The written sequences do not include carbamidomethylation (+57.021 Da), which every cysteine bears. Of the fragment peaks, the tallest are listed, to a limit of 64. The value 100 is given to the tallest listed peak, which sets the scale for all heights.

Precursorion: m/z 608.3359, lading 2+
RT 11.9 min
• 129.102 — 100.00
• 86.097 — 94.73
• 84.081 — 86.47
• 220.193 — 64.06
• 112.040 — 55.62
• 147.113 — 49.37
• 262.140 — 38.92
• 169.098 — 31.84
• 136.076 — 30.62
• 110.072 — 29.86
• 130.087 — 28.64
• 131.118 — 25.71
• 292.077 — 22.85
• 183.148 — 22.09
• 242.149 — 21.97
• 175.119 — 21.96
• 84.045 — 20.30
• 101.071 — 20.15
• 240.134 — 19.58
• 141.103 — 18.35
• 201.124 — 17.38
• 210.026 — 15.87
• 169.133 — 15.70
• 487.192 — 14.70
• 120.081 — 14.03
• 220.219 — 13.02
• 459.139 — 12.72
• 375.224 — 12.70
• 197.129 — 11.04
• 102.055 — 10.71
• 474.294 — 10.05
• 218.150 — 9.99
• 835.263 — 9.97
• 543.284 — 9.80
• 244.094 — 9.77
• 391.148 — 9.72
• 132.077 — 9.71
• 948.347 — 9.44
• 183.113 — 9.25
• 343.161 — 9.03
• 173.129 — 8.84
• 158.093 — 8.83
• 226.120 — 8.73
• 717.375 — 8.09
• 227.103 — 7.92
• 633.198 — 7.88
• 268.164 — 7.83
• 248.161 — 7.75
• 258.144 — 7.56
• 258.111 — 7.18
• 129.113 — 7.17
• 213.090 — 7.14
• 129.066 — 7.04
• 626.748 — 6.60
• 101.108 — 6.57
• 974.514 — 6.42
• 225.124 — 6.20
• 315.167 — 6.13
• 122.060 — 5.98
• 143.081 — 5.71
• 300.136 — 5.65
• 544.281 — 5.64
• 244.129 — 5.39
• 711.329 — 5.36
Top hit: LQEKNEVLDK - high
Mods: none | Molecular formula: C52H90N14O19 | Monoisotopic mass: 1214.6507 Da | Explained intensity: 45% | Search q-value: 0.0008 | Source protein: Uncharacterized protein YGR130C (YGR130C, P53278) | Observed mass: 1214.657 Da
Fragment ions: 129.102 = y1-H2O; 86.097 = imm(L/I); 84.081 = imm(K-NH3); 147.113 = y1; 262.140 = y2; 130.087 = y1-NH3; 242.149 = b2; 84.045 = imm(E-H2O); 101.071 = imm(Q); 375.224 = y3; 102.055 = imm(E); 474.294 = y4; 543.284 = y9-NH3²⁺; 343.161 = int NEV; 717.375 = y6; 101.108 = imm(K); 974.514 = y8; 225.124 = b2-NH3; 244.129 = y2-H2O

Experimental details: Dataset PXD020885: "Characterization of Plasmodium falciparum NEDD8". Organism(s): Saccharomyces cerevisiae. Sample conditions: strain: BY4741; material: anti-HA immunoprecipitate of cell lysate; genotype: rub1 deletion expressing HA-tagged P. falciparum NEDD8; treatment: anti-HA immunoprecipitation; medium: YPD; extract: in-gel tryptic digest. Proteolytic enzyme: trypsin. MS instrument: Q Exactive HF | fragmentation: HCD.